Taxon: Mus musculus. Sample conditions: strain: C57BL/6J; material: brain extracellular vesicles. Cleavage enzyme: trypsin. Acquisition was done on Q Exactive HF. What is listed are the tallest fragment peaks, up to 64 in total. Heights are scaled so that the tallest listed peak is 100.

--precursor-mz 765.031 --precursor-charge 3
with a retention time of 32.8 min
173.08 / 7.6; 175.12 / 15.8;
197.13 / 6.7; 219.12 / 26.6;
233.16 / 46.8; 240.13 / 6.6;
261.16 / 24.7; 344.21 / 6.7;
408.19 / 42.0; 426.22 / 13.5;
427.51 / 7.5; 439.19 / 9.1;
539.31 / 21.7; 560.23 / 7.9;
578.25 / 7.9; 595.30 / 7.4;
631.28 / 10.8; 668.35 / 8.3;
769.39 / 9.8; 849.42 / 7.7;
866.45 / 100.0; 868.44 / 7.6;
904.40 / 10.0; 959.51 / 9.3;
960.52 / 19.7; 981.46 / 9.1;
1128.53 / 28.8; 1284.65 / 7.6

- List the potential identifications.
  FIM[Oxidation]VPSGNM[Oxidation]GVFDPTEIHNR, probability 0.99

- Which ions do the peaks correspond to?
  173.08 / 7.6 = n/a; 175.12 / 15.8 = y1;
197.13 / 6.7 = n/a; 219.12 / 26.6 = n/a;
233.16 / 46.8 = a2; 240.13 / 6.6 = n/a;
261.16 / 24.7 = b2; 344.21 / 6.7 = n/a;
408.19 / 42.0 = b3; 426.22 / 13.5 = y3;
427.51 / 7.5 = n/a; 439.19 / 9.1 = n/a;
539.31 / 21.7 = y4; 560.23 / 7.9 = n/a;
578.25 / 7.9 = n/a; 595.30 / 7.4 = n/a;
631.28 / 10.8 = n/a; 668.35 / 8.3 = y5;
769.39 / 9.8 = y6; 849.42 / 7.7 = y7-NH3;
866.45 / 100.0 = y7; 868.44 / 7.6 = n/a;
904.40 / 10.0 = n/a; 959.51 / 9.3 = n/a;
960.52 / 19.7 = n/a; 981.46 / 9.1 = y8;
1128.53 / 28.8 = y9; 1284.65 / 7.6 = y11

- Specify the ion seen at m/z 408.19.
  m/z 408.19 is labelled b3, which refers to the first 3 residues (FIM), charge 1+.

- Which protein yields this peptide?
  Protein cornichon homolog 4 (Cnih4, Q9CX13), residues 85 to 104.

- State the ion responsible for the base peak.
  The peak at m/z 866.45 is y7: the last 7 residues (PTEIHNR), charge 1+.